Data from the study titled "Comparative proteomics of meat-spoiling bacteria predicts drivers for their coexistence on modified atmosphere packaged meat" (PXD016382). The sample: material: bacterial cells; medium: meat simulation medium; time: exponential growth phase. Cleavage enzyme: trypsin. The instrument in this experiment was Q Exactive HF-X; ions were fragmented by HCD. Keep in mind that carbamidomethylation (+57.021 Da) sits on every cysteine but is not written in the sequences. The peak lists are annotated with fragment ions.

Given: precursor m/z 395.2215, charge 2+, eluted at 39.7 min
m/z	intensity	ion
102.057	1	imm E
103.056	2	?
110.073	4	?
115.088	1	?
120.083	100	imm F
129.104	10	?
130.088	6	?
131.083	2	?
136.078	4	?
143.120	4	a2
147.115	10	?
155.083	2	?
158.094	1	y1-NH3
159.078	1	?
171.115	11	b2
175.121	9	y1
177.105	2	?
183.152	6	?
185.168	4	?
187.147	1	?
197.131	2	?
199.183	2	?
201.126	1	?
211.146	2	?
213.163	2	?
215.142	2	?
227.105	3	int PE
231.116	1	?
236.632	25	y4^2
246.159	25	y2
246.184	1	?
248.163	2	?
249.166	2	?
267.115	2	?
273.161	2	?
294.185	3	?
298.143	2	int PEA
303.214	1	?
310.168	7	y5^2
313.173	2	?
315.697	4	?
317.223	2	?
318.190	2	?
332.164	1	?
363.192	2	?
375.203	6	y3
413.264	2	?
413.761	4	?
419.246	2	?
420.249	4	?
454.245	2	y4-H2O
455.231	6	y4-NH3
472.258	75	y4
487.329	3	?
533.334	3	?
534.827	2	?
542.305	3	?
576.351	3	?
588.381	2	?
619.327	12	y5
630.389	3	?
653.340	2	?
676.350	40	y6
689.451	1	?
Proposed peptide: LGFPEAR
Confidence: very high
Next best: n/a
Chemical formula: C36H56N10O10
Calculated mass: 788.4181 Da
Matched intensity: 72%
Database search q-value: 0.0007
Residues whose order the peaks leave open: none